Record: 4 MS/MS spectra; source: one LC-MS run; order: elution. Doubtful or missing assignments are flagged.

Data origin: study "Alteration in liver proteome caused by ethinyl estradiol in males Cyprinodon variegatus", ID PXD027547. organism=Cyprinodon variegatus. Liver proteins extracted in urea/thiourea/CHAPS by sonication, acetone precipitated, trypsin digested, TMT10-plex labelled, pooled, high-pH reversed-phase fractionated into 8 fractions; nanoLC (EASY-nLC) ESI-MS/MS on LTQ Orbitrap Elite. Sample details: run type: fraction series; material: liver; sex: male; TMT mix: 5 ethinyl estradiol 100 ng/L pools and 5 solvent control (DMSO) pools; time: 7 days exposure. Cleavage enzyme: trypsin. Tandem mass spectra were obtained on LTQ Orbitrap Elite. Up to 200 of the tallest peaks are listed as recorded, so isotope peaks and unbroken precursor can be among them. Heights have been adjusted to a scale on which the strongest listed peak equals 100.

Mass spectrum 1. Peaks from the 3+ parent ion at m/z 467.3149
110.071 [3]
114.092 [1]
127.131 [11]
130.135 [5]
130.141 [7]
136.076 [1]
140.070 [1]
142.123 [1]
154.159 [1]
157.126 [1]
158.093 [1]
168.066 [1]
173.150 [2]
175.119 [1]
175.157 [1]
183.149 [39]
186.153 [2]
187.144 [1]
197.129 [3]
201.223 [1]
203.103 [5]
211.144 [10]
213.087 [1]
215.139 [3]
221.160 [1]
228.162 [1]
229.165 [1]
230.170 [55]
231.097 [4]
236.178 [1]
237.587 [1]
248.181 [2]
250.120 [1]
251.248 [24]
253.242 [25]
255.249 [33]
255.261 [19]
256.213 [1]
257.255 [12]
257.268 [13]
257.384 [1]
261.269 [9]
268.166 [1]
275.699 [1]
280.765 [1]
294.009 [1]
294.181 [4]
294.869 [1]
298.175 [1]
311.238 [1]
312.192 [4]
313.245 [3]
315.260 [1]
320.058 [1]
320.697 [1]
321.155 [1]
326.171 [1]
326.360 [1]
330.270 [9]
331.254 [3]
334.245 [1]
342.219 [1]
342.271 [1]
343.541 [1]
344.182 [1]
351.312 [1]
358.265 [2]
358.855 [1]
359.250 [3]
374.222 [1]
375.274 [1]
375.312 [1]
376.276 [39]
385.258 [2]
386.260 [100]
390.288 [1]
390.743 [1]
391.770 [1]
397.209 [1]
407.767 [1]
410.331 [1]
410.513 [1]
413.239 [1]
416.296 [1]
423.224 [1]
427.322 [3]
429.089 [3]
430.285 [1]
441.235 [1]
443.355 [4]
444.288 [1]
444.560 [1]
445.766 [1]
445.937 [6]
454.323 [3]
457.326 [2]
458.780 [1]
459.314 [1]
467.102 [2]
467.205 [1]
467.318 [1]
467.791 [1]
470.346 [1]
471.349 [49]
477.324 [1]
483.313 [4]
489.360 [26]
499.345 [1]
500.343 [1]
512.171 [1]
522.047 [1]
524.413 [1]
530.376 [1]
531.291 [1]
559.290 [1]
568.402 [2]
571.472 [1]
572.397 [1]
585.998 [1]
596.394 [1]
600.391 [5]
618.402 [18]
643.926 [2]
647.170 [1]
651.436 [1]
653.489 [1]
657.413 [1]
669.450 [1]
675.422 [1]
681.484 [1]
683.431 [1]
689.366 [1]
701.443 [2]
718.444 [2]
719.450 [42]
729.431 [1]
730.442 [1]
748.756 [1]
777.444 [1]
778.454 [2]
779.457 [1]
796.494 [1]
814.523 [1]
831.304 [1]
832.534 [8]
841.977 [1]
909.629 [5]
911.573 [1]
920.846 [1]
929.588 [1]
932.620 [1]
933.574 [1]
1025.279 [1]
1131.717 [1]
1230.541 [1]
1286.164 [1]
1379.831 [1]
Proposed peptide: K[TMT6plex]LETLLPK[TMT6plex]
Confidence: weak
Also possible: K[TMT6plex]LETLPLK[TMT6plex] (very weak); [TMT6plex]-KLETLLPK[TMT6plex] (very weak)
Peaks accounted for under the best match: 230.170 -> tag ion | 471.349 -> b2 | 376.276 -> y1 | 127.131 -> reporter ion | 330.270 -> a1 | 130.141 -> reporter ion | 600.391 -> b3 | 130.135 -> reporter ion | 443.355 -> a2 | 454.323 -> b2-NH3 | 359.250 -> y1-NH3 | 568.402 -> y3-H2O | 701.443 -> b4 | 358.265 -> y1-H2O | 814.523 -> b5 | 929.588 -> y6 | 681.484 -> y4-H2O | 911.573 -> y6-H2O | 236.178 -> b2^2+ | 572.397 -> a3 | 342.219 -> b4-H2O^2+ | 683.431 -> b4-H2O | 407.767 -> b5^2+ | 391.770 -> y5-H2O^2+

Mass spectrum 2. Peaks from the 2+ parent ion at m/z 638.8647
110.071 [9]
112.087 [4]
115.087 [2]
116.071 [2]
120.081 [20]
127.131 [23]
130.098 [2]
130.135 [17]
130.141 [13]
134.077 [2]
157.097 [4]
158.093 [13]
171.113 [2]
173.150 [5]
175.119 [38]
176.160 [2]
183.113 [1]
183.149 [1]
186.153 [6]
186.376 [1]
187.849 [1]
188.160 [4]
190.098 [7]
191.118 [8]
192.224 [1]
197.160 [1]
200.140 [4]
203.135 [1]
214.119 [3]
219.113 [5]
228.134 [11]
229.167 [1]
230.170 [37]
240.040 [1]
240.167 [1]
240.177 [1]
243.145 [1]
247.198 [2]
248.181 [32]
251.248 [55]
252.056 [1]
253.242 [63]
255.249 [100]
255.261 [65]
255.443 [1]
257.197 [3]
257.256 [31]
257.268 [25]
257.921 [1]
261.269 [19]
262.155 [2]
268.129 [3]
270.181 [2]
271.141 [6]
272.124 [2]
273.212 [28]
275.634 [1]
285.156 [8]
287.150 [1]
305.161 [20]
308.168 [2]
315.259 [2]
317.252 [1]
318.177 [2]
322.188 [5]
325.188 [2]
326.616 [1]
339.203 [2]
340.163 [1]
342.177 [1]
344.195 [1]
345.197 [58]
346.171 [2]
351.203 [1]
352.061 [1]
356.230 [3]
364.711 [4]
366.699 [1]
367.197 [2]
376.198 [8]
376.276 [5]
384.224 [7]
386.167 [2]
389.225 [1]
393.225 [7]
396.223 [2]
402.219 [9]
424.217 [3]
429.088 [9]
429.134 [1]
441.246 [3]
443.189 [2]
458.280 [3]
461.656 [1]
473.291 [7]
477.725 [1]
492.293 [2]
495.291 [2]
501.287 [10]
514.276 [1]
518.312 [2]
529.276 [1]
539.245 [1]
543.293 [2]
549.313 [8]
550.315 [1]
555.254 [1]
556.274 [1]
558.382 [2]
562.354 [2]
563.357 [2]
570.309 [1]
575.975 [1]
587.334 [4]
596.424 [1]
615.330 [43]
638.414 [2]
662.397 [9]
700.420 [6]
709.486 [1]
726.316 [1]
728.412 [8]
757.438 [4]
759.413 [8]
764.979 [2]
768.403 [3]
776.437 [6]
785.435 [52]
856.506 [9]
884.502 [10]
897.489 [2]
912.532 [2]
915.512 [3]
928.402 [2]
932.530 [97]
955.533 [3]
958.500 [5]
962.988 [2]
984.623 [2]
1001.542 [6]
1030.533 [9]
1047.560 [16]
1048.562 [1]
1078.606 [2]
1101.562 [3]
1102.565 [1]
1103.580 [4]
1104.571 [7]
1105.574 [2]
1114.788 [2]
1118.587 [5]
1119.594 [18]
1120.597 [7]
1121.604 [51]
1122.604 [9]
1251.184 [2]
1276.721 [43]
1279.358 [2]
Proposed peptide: [TMT6plex]-N[Deamidated]GVNLGVAFR
Confidence: very strong
Mods: a TMT 6/10/11-plex tag on the N-terminus and deamidation on N1 | Matched intensity: 46% | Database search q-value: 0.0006
Peaks accounted for: 932.530 -> y9 | 345.197 -> b1 | 785.435 -> b6 | 1276.721 -> p | 615.330 -> b4 | 175.119 -> y1 | 230.170 -> tag ion | 127.131 -> reporter ion | 305.161 -> y2-NH3 | 120.081 -> Imm-F | 130.135 -> reporter ion | 158.093 -> y1-NH3 | 130.141 -> reporter ion | 228.134 -> internal GVA | 501.287 -> b3 | 884.502 -> b7 | 662.397 -> y6 | 856.506 -> a7 | 402.219 -> b2 | 285.156 -> internal NLG | 376.198 -> y3-NH3 | 549.313 -> y5 | 759.413 -> y7-NH3 | 728.412 -> b5 | 473.291 -> a3 | 393.225 -> y3 | 384.224 -> internal GVNL | 271.141 -> internal GVN | 776.437 -> y7 | 700.420 -> a5 | 322.188 -> y2 | 587.334 -> a4 | 112.087 -> Imm-R-NH3 | 757.438 -> a6 | 768.403 -> b6-NH3 | 915.512 -> y9-NH3 | 955.533 -> b8 | 270.181 -> internal LGV | 492.293 -> y4 | 550.315 -> y5 isotope

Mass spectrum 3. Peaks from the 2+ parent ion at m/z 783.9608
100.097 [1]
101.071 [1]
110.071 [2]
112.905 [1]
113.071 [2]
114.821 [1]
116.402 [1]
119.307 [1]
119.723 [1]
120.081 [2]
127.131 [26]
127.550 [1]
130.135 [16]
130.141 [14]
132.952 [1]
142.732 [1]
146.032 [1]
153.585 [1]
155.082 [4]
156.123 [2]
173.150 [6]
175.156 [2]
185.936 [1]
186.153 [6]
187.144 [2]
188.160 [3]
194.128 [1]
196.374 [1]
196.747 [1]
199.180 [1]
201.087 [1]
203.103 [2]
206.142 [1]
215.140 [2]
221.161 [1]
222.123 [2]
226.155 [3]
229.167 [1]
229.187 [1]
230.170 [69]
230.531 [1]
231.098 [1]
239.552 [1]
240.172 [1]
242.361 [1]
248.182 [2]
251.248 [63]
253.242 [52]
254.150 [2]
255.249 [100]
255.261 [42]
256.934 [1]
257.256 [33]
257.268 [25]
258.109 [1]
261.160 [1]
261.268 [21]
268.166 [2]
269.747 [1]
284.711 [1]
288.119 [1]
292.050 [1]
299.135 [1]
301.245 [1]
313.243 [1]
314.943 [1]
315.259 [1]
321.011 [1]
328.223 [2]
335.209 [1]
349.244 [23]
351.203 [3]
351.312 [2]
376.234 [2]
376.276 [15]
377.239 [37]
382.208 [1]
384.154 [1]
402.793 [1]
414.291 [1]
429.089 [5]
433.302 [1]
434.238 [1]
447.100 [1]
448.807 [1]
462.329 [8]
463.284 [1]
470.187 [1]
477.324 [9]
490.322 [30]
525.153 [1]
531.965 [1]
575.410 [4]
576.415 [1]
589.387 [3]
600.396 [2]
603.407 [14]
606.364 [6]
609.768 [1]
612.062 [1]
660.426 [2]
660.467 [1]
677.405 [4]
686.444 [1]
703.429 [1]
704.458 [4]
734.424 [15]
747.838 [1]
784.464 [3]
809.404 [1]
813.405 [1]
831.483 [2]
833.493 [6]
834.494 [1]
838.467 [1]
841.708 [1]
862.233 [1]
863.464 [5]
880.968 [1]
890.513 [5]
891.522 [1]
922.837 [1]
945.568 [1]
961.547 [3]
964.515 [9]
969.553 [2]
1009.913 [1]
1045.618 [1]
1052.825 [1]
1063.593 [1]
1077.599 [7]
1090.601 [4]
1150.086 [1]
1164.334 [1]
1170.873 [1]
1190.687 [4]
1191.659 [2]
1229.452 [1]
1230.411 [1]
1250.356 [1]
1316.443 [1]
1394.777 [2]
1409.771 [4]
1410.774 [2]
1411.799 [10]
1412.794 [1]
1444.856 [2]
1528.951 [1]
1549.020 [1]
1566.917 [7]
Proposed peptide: [TMT6plex]-FLLTEGAETK[TMT6plex]
Confidence: very strong
Mods: a TMT 6/10/11-plex tag on the N-terminus and a TMT 6/10/11-plex tag on K10 | Matched intensity: 42% | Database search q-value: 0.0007
Peaks accounted for: 230.170 -> tag ion | 377.239 -> b1 | 490.322 -> b2 | 127.131 -> reporter ion | 349.244 -> a1 | 130.135 -> reporter ion | 376.276 -> y1 | 734.424 -> y5 | 130.141 -> reporter ion | 603.407 -> b3 | 964.515 -> y7 | 477.324 -> y2 | 462.329 -> a2 | 1077.599 -> y8 | 1566.917 -> p | 606.364 -> y3 | 833.493 -> b5 | 863.464 -> y6 | 890.513 -> b6 | 575.410 -> a3 | 1190.687 -> y9 | 1090.601 -> b8 | 677.405 -> y4 | 704.458 -> b4 | 961.547 -> b7 | 1191.659 -> b9 | 328.223 -> internal LLT | 120.081 -> Imm-F | 891.522 -> b6 isotope | 258.109 -> internal EGA | 686.444 -> b4-H2O | 288.119 -> internal TEG | 576.415 -> a3 isotope | 834.494 -> b5 isotope

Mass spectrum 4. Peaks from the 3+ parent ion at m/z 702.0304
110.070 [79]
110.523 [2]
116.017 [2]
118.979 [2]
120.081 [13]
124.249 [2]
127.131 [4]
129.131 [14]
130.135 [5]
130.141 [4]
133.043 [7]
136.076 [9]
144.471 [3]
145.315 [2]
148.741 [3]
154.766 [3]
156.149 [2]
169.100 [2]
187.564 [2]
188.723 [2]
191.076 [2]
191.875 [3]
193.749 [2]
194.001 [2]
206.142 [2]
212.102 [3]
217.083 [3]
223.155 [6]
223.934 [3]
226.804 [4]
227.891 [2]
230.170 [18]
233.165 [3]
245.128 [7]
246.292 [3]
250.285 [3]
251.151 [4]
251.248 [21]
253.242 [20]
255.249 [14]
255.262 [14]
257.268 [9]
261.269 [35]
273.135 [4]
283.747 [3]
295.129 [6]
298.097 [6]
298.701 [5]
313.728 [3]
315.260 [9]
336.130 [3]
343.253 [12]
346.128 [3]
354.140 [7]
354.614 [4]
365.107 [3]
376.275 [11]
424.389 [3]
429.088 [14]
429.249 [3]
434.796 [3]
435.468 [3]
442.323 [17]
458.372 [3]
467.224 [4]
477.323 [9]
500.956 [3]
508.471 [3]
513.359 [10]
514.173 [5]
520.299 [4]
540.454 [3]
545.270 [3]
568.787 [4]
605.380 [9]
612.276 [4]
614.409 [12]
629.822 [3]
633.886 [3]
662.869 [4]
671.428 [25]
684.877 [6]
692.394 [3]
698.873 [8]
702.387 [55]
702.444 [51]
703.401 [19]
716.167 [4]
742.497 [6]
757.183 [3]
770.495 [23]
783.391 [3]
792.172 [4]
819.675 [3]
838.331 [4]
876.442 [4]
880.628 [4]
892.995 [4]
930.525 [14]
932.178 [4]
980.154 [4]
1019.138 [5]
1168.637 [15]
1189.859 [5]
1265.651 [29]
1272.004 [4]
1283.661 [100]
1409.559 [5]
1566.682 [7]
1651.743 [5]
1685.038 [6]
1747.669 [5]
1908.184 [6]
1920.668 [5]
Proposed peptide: [TMT6plex]-IVATGVC[Carbamidomethyl]HTDLYHLFE
Confidence: very strong
Mods: a TMT 6/10/11-plex tag on the N-terminus and carbamidomethylation on C7 | Matched intensity: 48% | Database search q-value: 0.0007
Peaks accounted for: 1283.661 -> b10 | 110.070 -> Imm-H | 1265.651 -> b10-H2O | 671.428 -> b5 | 770.495 -> b6 | 230.170 -> tag ion | 442.323 -> b2 | 1168.637 -> b9 | 930.525 -> b7 | 129.131 -> reporter ion | 120.081 -> Imm-F | 343.253 -> b1 | 614.409 -> b4 | 513.359 -> b3 | 315.260 -> a1 | 136.076 -> Imm-Y | 698.873 -> b11^2+ | 354.140 -> internal HTD | 133.043 -> Imm-C(cam) | 295.129 -> y2 | 742.497 -> a6 | 298.097 -> internal C[Carbamidomethyl]H | 223.155 -> internal HL-CO | 514.173 -> internal C[Carbamidomethyl]HTD | 130.135 -> reporter ion | 251.151 -> internal HL | 127.131 -> reporter ion | 273.135 -> y4^2+ | 130.141 -> reporter ion | 467.224 -> internal HTDL | 217.083 -> internal TD | 545.270 -> y4 | 336.130 -> internal HTD-H2O